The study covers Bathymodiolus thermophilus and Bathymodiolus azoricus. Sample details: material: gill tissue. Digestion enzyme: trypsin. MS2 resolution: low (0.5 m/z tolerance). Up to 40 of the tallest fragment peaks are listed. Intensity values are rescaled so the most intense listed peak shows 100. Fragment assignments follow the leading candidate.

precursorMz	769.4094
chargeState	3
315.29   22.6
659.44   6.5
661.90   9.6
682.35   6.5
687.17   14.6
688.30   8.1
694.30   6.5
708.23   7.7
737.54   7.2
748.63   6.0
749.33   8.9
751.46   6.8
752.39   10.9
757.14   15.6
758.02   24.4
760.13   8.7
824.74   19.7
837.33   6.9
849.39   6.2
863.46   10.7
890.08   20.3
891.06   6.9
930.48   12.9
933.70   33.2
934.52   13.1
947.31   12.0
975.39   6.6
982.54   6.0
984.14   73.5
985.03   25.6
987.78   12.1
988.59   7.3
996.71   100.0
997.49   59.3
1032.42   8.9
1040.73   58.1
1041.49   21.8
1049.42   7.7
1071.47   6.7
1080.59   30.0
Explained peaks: 315.29 -> y3, 749.33 -> y7, 863.46 -> y8, 1049.42 -> y10, 824.74 -> y15(2+), 890.08 -> y16(2+), 933.70 -> y17(2+), 984.14 -> y18(2+), 1040.73 -> y19(2+), 694.30 -> y19(3+), 659.44 -> b6, 687.17 -> b12(2+), 837.33 -> b15(2+), 947.31 -> b17(2+), 996.71 -> b18(2+), 1080.59 -> b20(2+), 751.46 -> y14-H2O(2+), 987.78 -> b18-H2O(2+), 1032.42 -> y10-NH3 or y19-NH3(2+)
ID: LLITSMKPIIM[Oxidation]DANDYGVPAK (95%)
Modifications: oxidation on M11; Monoisotopic mass: 2305.2062 Da; Precursor error: +0.1 ppm; Matched intensity: 62%; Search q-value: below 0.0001